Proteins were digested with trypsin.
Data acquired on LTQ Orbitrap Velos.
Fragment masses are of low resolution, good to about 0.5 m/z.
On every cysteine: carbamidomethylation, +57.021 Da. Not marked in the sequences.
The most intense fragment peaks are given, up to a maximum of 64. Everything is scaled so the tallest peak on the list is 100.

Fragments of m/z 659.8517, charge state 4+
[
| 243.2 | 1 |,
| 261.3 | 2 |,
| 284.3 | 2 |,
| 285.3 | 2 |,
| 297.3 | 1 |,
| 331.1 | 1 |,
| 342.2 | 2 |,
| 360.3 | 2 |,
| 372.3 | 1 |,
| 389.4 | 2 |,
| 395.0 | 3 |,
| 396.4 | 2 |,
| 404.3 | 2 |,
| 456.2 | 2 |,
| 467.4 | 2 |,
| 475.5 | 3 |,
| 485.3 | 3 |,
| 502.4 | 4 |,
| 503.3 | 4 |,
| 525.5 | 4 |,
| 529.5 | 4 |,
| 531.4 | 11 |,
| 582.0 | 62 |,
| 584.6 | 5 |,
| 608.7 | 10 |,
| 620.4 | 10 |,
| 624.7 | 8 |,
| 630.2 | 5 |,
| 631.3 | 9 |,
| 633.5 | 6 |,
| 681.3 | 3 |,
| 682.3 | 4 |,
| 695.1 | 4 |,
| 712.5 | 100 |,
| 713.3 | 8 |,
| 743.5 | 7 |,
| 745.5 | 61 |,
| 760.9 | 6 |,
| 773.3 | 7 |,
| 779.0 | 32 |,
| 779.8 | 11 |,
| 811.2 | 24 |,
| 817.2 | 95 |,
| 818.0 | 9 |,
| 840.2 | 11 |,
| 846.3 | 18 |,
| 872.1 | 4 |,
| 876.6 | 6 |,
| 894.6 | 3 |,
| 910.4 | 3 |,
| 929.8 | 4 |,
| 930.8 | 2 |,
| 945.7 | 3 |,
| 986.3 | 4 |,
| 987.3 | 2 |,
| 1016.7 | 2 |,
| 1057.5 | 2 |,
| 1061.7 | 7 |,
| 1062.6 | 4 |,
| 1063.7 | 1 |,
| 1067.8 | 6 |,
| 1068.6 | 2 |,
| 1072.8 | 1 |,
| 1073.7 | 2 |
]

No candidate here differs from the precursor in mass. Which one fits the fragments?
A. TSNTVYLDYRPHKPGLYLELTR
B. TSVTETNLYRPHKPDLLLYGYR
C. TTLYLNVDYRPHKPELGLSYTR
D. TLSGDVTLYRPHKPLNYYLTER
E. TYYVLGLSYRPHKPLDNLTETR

It's A: TSNTVYLDYRPHKPGLYLELTR.

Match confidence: high, 99%
Identified fragments: y3 = 389.4, y5 = 631.3, y9 = 1061.7, y9²⁺ = 531.4, y12²⁺ = 712.5, y14²⁺ = 872.1, y14³⁺ = 582.0, y15³⁺ = 620.4, y16²⁺ = 986.3, y17²⁺ = 1067.8, y18³⁺ = 745.5, y19³⁺ = 779.0, y20³⁺ = 817.2, b4 = 404.3, b8 = 894.6, b9 = 1057.5, b5-H2O = 485.3, y20-H2O³⁺ or y20-NH3³⁺ = 811.2, y9+i = 1062.6